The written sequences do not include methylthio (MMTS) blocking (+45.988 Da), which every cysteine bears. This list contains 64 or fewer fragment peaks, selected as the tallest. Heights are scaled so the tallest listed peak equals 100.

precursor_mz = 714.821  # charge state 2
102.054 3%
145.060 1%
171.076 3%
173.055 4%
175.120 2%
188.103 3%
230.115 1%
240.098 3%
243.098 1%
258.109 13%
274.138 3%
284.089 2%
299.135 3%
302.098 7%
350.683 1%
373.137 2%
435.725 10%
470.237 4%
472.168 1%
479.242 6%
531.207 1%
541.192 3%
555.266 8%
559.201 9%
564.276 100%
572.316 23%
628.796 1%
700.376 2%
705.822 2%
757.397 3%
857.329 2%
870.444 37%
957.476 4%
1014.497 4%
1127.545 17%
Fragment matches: 564.276 is y11^2; 870.444 is y8; 572.316 is y5; 1127.545 is y11; 258.109 is P(ox)GS internal; 435.725 is y8^2; 559.201 is b6; 555.266 is y11-18^2; 302.098 is b3; 479.242 is y9^2; 173.055 is b2; 470.237 is y9-18^2; 1014.497 is y10; 957.476 is y9; 171.076 is P(ox)G internal; 102.054 is E immonium; 541.192 is b6-18; 240.098 is P(ox)GS-18 internal; 757.397 is y7; 299.135 is P(ox)GQ internal; 175.120 is y1; 857.329 is b9; 284.089 is b3-18; 700.376 is y6; 705.822 is prec-18^2; 531.207 is a6; 145.060 is a2; 243.098 is EP(ox) internal; 628.796 is y12^2; 472.168 is b5
Proposed peptide: DGEP(ox)GSP(ox)GQP(ox)GQVR, more likely than not

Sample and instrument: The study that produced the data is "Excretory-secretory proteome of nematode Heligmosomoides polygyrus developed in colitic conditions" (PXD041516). Species: Heligmosomoides polygyrus bakeri. Digestion was done with trypsin. Recorded on LTQ Orbitrap Elite.